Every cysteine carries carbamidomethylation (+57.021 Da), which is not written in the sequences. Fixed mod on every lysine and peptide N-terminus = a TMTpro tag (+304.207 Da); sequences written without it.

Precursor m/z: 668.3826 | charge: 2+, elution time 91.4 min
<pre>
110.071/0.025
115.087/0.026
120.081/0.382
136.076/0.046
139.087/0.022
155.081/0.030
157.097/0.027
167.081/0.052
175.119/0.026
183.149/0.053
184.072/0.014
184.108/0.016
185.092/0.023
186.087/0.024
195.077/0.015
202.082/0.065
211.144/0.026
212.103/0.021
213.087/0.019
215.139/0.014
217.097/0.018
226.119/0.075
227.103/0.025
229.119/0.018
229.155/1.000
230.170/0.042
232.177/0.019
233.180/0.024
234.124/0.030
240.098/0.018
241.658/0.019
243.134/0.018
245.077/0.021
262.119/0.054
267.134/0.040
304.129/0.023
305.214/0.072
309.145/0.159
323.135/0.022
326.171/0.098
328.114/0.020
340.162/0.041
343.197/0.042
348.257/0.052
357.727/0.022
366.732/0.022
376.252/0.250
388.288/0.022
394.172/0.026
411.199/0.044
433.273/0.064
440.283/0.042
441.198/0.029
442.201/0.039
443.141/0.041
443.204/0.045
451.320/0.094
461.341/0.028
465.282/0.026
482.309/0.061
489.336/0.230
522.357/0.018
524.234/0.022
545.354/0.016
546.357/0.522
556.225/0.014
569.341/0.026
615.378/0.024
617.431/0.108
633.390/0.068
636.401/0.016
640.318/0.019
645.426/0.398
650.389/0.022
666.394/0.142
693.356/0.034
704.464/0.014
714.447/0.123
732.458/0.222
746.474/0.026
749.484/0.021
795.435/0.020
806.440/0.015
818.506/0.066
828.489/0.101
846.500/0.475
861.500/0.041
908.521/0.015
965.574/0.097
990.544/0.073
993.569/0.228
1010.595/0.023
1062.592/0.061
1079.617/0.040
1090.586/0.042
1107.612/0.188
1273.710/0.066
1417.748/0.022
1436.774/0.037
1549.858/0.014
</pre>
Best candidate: AIGVSNFNPL, probability 99%
Mods: only the fixed ones
Formula: C55[13C]7H99N13[15N]2O17
Theoretical neutral mass: 1334.7519 Da
Error: -0.9 ppm
Matched intensity: 68%
Bond coverage: 8 of 9
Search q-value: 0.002
Annotated peaks: 120.081: imm(F) | 157.097: int(GV) | 184.072: int(SN-H2O) | 184.108: int(NP-CO) | 202.082: int(SN) | 211.144: y2-H2O | 212.103: int(NP) | 229.155: y2 | 234.124: int(NF-CO) | 262.119: int(NF) | 305.214: cleaved tag | 326.171: y3-NH3 | 343.197: y3 | 348.257: a1 | 376.252: b1 | 461.341: a2 | 489.336: b2 | 546.357: b3 | 617.431: a4 | 645.426: b4 | 704.464: a5 | 714.447: b5-H2O | 732.458: b5 | 818.506: a6 | 828.489: b6-H2O | 846.500: b6 | 965.574: a7 | 993.569: b7 | 1079.617: a8 | 1090.586: b8-NH3 | 1107.612: b8

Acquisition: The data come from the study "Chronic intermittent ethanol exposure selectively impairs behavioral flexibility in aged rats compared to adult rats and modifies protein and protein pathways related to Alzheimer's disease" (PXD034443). The sample comes from Rattus norvegicus. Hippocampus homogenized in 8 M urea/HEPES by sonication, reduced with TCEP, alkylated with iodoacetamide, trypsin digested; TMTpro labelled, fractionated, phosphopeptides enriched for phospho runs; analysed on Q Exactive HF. The sample: material: hippocampus; time: aged (70 weeks old at start); tmt mix: ethanol gavage and water gavage rats; fraction: 8. Protease used: trypsin. Measured on Q Exactive HF.